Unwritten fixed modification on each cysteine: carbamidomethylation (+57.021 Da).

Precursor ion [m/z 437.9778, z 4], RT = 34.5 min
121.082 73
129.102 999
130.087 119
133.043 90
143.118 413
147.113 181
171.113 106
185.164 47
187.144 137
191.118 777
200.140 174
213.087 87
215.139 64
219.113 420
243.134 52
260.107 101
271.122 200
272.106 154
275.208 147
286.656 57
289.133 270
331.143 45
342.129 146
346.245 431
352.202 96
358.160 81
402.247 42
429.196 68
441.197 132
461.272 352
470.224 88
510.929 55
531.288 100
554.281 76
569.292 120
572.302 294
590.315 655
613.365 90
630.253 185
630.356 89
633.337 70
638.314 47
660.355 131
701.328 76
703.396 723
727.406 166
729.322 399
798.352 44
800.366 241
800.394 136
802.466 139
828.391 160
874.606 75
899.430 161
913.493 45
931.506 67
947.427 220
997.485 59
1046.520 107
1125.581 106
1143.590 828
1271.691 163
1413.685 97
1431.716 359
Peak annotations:
147.113 → y1 +K
275.208 → y2 +K
346.245 → y3 +A
461.272 → y4 +D
590.315 → y5 +E
703.396 → y6 +L
352.202 → y6^2
802.466 → y7 +V
931.506 → y8 +E
1143.590 → y10 +PD
572.302 → y10^2
1271.691 → y11 +K
1431.716 → y12 +C
510.929 → y13^3 +V
219.113 → b2 +FA
947.427 → b8
129.102 → y1-H2O
130.087 → y1-NH3
286.656 → y5-H2O^2
913.493 → y8-H2O
1125.581 → y10-H2O
191.118 → a2
143.118 → internal-AV-CO
171.113 → internal-AV
200.140 → internal-AK
213.087 → internal-PD
215.139 → internal-LE-CO
243.134 → internal-LE
260.107 → internal-VC
289.133 → internal-CK
331.143 → internal-AVC
342.129 → internal-PDE
358.160 → internal-LED
429.196 → internal-LEDA
441.197 → internal-PDEV
470.224 → internal-KPDE
554.281 → internal-PDEVL
133.043 → imm C(cam)
Peptide call: FAVCKPDEVLEDAKK - 0.99
Mods: only the fixed ones
Chemical formula: C77H125N19O25S
Calculated monoisotopic mass: 1747.8815 Da
Error: +0.4 ppm
Matched intensity: 74%
Cleavages seen: 12 of 14

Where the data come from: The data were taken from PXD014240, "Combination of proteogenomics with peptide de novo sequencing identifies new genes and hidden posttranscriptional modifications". The sample material stems from Sordaria macrospora. Sample details: strain: R19027 (wild type); genotype: wild type; genome: PRJNA391581; material: mycelium; time: 7 days; medium: BMM liquid medium; method: trypsin digestion, pH 8. The enzyme used for digestion was trypsin.